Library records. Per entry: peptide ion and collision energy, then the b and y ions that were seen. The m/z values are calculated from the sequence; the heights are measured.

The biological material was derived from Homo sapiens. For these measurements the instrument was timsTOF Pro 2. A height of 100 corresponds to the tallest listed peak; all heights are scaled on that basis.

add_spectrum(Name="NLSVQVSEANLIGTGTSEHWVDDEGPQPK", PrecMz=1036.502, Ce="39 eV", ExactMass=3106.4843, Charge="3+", peaks=[(228.134, 54, "b2"), (315.166, 53, "b3"), (542.293, 100, "b5"), (641.362, 53, "b6"), (654.304, 72, "y11(2+)"), (728.394, 71, "b7"), (762.342, 49, "y13(2+)"), (770.368, 37, "y7"), (841.376, 43, "y15(2+)"), (857.436, 47, "b8"), (891.900, 29, "y16(2+)"), (928.473, 59, "b9"), (1033.495, 57, "y19(2+)"), (1090.516, 63, "y20(2+)"), (1126.035, 37, "y21(2+)"), (1190.556, 70, "y22(2+)"), (1234.072, 36, "y23(2+)"), (1268.684, 26, "b12"), (1283.606, 28, "y24(2+)"), (1347.636, 55, "y25(2+)"), (1681.745, 43, "y15")])

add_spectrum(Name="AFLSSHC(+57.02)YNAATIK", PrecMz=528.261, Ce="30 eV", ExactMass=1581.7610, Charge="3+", peaks=[(219.113, 40, "b2"), (260.197, 100, "y2"), (419.229, 32, "b4"), (432.282, 36, "y4"), (539.261, 55, "y9(2+)"), (582.777, 82, "y10(2+)"), (617.362, 36, "y6"), (626.293, 62, "y11(2+)"), (682.835, 41, "y12(2+)"), (780.425, 34, "y7"), (940.456, 28, "y8"), (966.414, 30, "b8"), (1151.494, 38, "b10")])

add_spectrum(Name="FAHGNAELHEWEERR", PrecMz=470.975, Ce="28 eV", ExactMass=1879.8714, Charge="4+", peaks=[(295.156, 53, "y4(2+)"), (331.220, 45, "y2"), (356.172, 58, "b3"), (388.196, 63, "y5(2+)"), (413.193, 38, "b4"), (452.717, 75, "y6(2+)"), (521.247, 79, "y7(2+)"), (527.236, 24, "b5"), (577.789, 100, "y8(2+)"), (589.305, 35, "y4"), (598.273, 32, "b6"), (642.310, 52, "y9(2+)"), (677.829, 70, "y10(2+)"), (727.316, 53, "b7"), (734.850, 56, "y11(2+)"), (763.361, 71, "y12(2+)"), (775.385, 45, "y5"), (840.400, 45, "b8"), (904.427, 45, "y6"), (977.459, 28, "b9"), (1041.486, 43, "y7")])

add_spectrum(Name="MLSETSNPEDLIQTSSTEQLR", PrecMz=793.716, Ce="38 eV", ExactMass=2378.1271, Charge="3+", peaks=[(367.196, 61, "y6(2+)"), (461.206, 74, "b4"), (581.807, 66, "y10(2+)"), (646.352, 100, "y5"), (649.286, 77, "b6"), (733.384, 39, "y6"), (763.329, 44, "b7"), (808.910, 67, "y14(2+)"), (820.416, 23, "y7"), (921.464, 72, "y8"), (1024.493, 39, "y18(2+)"), (1104.451, 51, "b10"), (1162.606, 79, "y10"), (1217.535, 40, "b11")])

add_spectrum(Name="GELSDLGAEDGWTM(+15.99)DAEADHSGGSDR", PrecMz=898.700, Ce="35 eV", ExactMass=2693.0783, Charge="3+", peaks=[(502.214, 88, "b5"), (672.320, 80, "b7"), (682.263, 52, "y13(2+)"), (715.312, 38, "y7"), (732.786, 63, "y14(2+)"), (743.357, 32, "b8"), (830.339, 12, "y8"), (854.337, 100, "y16(2+)"), (901.376, 42, "y9"), (1040.401, 65, "y20(2+)"), (1096.943, 89, "y21(2+)"), (1154.456, 71, "y22(2+)")])